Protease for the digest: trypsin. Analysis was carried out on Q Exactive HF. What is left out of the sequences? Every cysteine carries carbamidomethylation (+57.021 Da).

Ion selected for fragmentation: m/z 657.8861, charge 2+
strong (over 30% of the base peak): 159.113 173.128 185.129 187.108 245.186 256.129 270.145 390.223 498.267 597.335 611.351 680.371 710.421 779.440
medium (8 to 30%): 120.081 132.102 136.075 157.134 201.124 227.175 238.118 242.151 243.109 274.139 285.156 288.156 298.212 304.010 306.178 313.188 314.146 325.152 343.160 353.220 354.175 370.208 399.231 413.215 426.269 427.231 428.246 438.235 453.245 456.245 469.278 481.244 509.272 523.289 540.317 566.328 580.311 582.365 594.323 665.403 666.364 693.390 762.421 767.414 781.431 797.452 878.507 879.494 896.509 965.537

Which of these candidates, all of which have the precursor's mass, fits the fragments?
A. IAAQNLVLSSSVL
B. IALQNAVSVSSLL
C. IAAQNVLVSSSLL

Choice B, IALQNAVSVSSLL.

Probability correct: 99%
Peak assignments: y1 = 132.102; y2 = 245.186; b2 = 185.129; b3 = 298.212; b4 = 426.269; b5 = 540.317; b6 = 611.351; b7 = 710.421; b8 = 797.452; b9 = 896.509; y2-H2O = 227.175; b5-NH3 = 523.289; b6-NH3 = 594.323; b7-NH3 = 693.390; b8-H2O = 779.440; b9-H2O = 878.507; b9-NH3 = 879.494; b10-H2O = 965.537; a2 = 157.134; int SVS-H2O = 256.129; int SSL-H2O = 270.145; int SVS = 274.139; int NAV = 285.156; int SSL = 288.156; int ALQ = 313.188; int QNA = 314.146; int QNAV = 413.215; int ALQN = 427.231